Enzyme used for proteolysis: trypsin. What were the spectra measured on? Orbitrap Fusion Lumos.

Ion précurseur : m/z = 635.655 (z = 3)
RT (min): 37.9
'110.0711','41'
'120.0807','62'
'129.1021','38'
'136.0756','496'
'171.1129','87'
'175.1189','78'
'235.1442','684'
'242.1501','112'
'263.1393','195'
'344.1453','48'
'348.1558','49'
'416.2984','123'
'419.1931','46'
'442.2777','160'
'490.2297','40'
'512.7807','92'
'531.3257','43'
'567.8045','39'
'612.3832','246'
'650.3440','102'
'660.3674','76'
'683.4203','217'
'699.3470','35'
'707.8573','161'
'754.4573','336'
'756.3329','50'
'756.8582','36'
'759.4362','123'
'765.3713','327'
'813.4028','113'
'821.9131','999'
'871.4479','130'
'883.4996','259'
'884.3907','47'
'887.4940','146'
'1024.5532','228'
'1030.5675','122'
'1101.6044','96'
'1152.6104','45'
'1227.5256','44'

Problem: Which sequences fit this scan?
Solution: YVLDDFQHQVEN[Deamidated]KIR
ID confidence: 99%

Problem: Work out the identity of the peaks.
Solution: imm. H at 110.07, imm. F at 120.08, imm. Y at 136.08, y1 at 175.12, a2 at 235.14, b2 at 263.14, int. LDD at 344.15, y3 at 416.30, y8^2+ at 512.78, y4 at 531.33, y9-H2O^2+ at 567.80, y10^2+ at 650.34, y5 at 660.37, y11-NH3^2+ at 699.35, y11^2+ at 707.86, y12-NH3^2+ at 756.86, y6 at 759.44, y12^2+ at 765.37, y13-NH3^2+ at 813.40, y13^2+ at 821.91, y14^2+ at 871.45, y7 at 887.49, y8 at 1024.55, y9 at 1152.61

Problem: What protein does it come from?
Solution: Uncharacterized protein (CTM59_12680, A0A2M8TI87), residues 9 to 23 (shared; other genes: 4).

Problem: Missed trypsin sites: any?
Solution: Uncut after K13; total 1.

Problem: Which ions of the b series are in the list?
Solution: b2.

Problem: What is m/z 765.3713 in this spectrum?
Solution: m/z 765.3713 is identified as y12^2+, representing the last 12 residues (DDFQHQVENKIR), charge 2+.